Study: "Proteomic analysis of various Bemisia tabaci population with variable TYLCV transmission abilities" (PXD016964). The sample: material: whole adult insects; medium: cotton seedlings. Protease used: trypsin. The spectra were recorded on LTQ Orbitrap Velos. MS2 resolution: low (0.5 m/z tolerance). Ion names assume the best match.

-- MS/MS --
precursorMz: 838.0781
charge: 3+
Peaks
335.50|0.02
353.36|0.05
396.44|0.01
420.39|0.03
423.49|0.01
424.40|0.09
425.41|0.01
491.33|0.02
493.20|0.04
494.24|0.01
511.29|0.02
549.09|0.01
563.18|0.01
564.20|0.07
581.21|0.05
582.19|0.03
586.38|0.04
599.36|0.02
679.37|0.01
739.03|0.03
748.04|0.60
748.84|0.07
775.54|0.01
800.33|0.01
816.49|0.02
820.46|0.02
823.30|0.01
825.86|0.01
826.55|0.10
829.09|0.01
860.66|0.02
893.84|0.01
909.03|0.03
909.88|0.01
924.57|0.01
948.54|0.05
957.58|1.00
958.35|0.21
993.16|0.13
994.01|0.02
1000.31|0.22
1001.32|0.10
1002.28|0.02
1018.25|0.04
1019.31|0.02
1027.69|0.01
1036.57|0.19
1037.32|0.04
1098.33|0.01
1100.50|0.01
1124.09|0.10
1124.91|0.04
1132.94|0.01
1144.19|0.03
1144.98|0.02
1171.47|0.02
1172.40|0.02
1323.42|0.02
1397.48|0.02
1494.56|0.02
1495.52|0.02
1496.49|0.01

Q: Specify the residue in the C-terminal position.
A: K (lysine).

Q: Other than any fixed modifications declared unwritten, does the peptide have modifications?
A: No reportable modification.

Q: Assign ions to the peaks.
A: 491.33 [y4]; 1171.47 [y10]; 586.38 [y10++]; 1494.56 [y13]; 748.04 [y13++]; 909.03 [y16++]; 957.58 [y17++]; 993.16 [y18++]; 1036.57 [y19++]; 1144.19 [y22++]; 739.03 [y13-H2O++]; 948.54 [y17-H2O++]; 581.21 [b7-H2O]; 1000.31 [b11-H2O]; 1124.09 [b22-H2O++]; 1001.32 [b11-H2O M+1]; 1172.40 [y10 M+1]; 1495.52 [y13 M+1]

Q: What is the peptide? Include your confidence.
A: QPSGASAPPPQPPEPEEPLDKDTK (confidence 99%)

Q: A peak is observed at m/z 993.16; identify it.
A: m/z 993.16, ion y18++, the last 18 residues (APPPQPPEPEEPLDKDTK), charge 2+.